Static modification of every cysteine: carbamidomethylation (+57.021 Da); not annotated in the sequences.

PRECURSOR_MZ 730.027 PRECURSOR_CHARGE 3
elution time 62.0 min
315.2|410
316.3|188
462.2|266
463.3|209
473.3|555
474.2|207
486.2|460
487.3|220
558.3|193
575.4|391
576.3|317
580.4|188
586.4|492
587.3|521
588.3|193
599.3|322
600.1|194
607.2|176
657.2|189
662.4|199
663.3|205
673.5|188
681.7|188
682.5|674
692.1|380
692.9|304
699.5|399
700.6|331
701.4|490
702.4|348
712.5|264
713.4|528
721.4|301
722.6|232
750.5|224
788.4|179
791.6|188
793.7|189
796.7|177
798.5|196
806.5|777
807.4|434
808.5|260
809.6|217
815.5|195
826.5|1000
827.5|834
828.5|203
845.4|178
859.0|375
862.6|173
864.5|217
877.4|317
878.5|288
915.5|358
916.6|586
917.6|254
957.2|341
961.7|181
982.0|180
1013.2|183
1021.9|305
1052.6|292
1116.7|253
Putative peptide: AGLN(+0.98)EINLPEMQAGSSIM(+15.99)PAK (85%) or AGLNEIN(+0.98)LPEMQAGSSIM(+15.99)PAK (10%)
Positional isomers that this scan does not fully resolve.
Mods: deamidation on N4 and oxidation on M18 | Backbone bonds with an ion: 12 of 20 | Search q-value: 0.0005 | From protein: Aspartate ammonia-lyase (aspA, U1EXG3) | Protein positions: 218-238 | Observed mass: 2187.059 Da | Stretches of unproven order: A1-N4, P9-E10, M11-Q12, G14-S15, P19-K21
What each peak is under the best match: y3 (315.2), y4 (462.2), y5 (575.4), y6 (662.4), y8 (806.5), y9 (877.4), y17++ (916.6), b5 (486.2), b6 (599.3), b7 (713.4), b8 (826.5), b10 (1052.6), b13++ (692.1), y8-H2O (788.4), b16-H2O++ or a8 (798.5)

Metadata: Taxon: Cutibacterium granulosum DSM 20700. Digest: trypsin. Run on Orbitrap Fusion Lumos, fragmented with CID. Low-resolution MS/MS; allow 0.5 m/z on fragment masses.